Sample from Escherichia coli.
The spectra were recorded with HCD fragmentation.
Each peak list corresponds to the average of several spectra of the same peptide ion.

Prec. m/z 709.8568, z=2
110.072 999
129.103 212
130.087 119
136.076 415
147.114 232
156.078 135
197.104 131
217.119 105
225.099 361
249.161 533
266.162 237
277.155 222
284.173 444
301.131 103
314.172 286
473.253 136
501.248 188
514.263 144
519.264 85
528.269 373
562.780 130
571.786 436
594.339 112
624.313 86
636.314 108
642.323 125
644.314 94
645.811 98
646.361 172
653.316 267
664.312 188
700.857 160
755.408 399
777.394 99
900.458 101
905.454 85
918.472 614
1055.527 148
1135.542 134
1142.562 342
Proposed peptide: IYSHYLQTEHK, confident
Mods: none
Intensity explained: 90%
Residues whose order the peaks leave open: T8-E9
Labelled peaks:
110.072 → Imm-H
129.103 → y1-H2O
130.087 → y1-NH3
136.076 → Imm-Y
147.114 → y1
197.104 → internal-SH-CO
225.099 → internal-SH
249.161 → a2
266.162 → y2-H2O
277.155 → b2
284.173 → y2
301.131 → internal-HY
473.253 → a4
501.248 → b4
514.263 → y4
519.264 → y8-H2O++
528.269 → y8++
562.780 → y9-H2O++
571.786 → y9++
624.313 → y5-H2O
636.314 → a5
642.323 → y5
644.314 → y10-H2O++
653.316 → y10++
664.312 → b5
700.857 → precursor-H2O++
755.408 → y6
777.394 → b6
900.458 → y7-H2O
905.454 → b7
918.472 → y7
1055.527 → y8
1135.542 → b9
1142.562 → y9